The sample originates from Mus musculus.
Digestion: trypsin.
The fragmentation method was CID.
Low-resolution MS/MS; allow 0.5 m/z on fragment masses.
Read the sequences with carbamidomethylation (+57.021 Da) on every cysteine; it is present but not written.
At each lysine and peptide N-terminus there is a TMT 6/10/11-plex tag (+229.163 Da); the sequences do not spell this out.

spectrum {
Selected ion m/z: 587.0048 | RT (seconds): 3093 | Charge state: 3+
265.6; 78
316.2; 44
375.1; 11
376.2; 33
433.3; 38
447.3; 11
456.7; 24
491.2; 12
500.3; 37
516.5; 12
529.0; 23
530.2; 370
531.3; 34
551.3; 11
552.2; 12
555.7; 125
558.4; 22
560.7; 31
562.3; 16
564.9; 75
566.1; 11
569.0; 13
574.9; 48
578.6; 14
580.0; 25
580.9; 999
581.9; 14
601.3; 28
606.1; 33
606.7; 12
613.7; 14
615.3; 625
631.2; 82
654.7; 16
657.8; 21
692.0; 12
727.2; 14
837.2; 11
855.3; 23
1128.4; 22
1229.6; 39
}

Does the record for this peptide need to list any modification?
None.

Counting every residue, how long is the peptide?
Peptide length = 13 residues.

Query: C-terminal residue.
That is lysine (K).

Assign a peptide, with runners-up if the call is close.
ELAALQGSETPGK
Certainty: very strong, 99%

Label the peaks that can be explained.
y1+ +K = 376.2, y2+ +G = 433.3, y3+ +P = 530.2, y3++ = 265.6, y4+ +T = 631.2, y4++ = 316.2, b6+ = 855.3, b7++ +G = 456.7, b8++ +S = 500.3, b9+ +E = 1128.4, b10+ +T = 1229.6, b10++ = 615.3, b9-H2O++ = 555.7, p-H2O+++ = 580.9, y3+ isotope = 531.3